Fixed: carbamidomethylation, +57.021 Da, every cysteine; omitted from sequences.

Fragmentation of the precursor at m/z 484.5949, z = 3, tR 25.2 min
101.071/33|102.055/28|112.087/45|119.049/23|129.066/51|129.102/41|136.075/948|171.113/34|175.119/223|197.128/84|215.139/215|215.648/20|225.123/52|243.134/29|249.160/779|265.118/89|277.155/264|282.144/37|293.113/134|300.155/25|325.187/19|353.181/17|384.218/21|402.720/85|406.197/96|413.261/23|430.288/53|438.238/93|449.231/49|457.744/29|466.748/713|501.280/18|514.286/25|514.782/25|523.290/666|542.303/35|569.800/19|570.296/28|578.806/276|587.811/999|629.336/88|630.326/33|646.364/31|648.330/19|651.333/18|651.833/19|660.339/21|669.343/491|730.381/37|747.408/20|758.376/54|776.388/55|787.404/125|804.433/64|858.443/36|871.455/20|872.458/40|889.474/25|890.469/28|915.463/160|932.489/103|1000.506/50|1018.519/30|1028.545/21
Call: LYEIGAGTSEVRR as its M+1 isotope - 90%; else RYSLGQVSKEER - 5%
More than one peptide fits the precursor and some of the fragments.
Mods: none
Molecular formula: C62H103N19O21
Calculated mass: 1449.7576 Da
Backbone bonds with an ion: 10 of 12
Precursor neutral mass: 1450.763 Da (M+1 peak)
Order not fixed by the main ion series: S9-E10, V11-R12
Ion assignments for the leading candidate: y1 at 175.119 | y3 at 430.288 | y3++ at 215.648 | y5 at 646.364 | y6 at 747.408 | y7 at 804.433 | y7++ at 402.720 | y8++ at 438.238 | y9 at 932.489 | y9++ at 466.748 | y10++ at 523.290 | y11++ at 587.811 | y12++ at 669.343 | b2 at 277.155 | b3 at 406.197 | y3-NH3 at 413.261 | y4-NH3 at 542.303 | y6-NH3 at 730.381 | y8-NH3 at 858.443 | y9-NH3 at 915.463 | y9-H2O++ at 457.744 | y10-NH3 at 1028.545 | y10-H2O++ at 514.286 | y10-NH3++ at 514.782 | y11-H2O++ at 578.806 | y12-H2O++ at 660.339 | b8-H2O at 787.404 | a2 at 249.160 | internal GA-CO at 101.071 | internal GA at 129.066 | internal IG at 171.113 | internal EI-CO at 215.139 | internal EI-H2O at 225.123 | internal EI at 243.134 | internal YE-CO at 265.118 | internal EIG-H2O at 282.144 | internal YE at 293.113 | internal EIG at 300.155 | E immonium at 102.055 | R-NH3 immonium at 112.087 | Y immonium at 136.075

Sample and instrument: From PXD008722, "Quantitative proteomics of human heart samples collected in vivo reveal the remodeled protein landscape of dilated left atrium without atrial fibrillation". The origin of the sample is Homo sapiens. Experimental condition: material: right atrium biopsy; clinical group: mitral valve regurgitation; fraction: 10. Protease for the digest: trypsin. Fragment spectra were generated by HCD and measured on Q Exactive.